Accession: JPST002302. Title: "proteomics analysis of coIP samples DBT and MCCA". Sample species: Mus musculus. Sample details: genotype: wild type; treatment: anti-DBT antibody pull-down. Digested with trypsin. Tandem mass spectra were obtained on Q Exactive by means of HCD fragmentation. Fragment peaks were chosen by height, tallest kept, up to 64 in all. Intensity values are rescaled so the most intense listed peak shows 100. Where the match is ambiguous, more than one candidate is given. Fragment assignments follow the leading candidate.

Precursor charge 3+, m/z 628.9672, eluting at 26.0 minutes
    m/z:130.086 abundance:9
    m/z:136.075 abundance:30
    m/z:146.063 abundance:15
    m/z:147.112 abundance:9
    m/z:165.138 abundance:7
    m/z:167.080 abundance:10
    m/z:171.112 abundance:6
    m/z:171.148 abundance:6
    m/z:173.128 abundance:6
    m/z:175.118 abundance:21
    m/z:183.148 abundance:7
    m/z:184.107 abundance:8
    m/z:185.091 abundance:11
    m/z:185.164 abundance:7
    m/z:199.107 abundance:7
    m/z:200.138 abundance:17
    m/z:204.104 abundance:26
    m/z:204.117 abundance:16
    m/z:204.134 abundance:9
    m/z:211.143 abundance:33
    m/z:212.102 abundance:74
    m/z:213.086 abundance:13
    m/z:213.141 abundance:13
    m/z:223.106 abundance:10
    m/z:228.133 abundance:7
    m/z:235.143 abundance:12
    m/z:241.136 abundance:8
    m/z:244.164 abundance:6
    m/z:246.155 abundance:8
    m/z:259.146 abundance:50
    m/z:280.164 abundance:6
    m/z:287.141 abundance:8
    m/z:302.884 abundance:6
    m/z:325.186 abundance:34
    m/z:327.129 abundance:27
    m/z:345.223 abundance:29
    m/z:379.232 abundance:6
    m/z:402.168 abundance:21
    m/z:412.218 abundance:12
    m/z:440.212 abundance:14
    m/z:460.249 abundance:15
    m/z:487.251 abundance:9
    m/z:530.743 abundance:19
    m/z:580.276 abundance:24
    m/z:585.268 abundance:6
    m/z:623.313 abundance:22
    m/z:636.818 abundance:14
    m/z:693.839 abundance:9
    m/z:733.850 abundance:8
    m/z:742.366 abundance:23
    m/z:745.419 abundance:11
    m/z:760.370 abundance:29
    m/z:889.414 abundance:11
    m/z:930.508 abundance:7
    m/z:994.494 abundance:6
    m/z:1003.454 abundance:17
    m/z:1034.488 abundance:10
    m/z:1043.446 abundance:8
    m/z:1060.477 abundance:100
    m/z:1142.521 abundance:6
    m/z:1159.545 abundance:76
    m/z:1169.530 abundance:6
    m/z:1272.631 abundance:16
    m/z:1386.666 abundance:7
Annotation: 175.118 is y1 | 246.155 is y2 | 345.223 is y3 | 460.249 is y4 | 623.313 is y5 | 760.370 is y6 | 889.414 is y7 | 1003.454 is y8 | 1060.477 is y9 | 530.743 is y9²⁺ | 1159.545 is y10 | 580.276 is y10²⁺ | 1272.631 is y11 | 636.818 is y11²⁺ | 1386.666 is y12 | 693.839 is y12²⁺ | 742.366 is y13²⁺ | 287.141 is b2 | 402.168 is b3 | 1043.446 is y9-NH3 | 1142.521 is y10-NH3 | 733.850 is y13-NH3²⁺ | 259.146 is a2 | 171.112 is int. VA | 184.107 is int. PN-CO | 185.091 is int. DP-CO | 200.138 is int. NI-CO | 212.102 is int. PN | 213.086 is int. DP | 228.133 is int. NI | 325.186 is int. PNI | 327.129 is int. DPN | 440.212 is int. DPNI | 136.075 is imm(Y)
Shortlist:
1) [Acetyl]-IMDPNIVGNEHYDVAR (0.85)
Elemental formula: C81H125N23O27S
Monoisotopic mass: 1883.8836 Da
Matched intensity: 72%
Bonds covered: 14 of 15
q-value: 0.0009
Taxon: Mus musculus
Residues the ladder does not order: I1-M2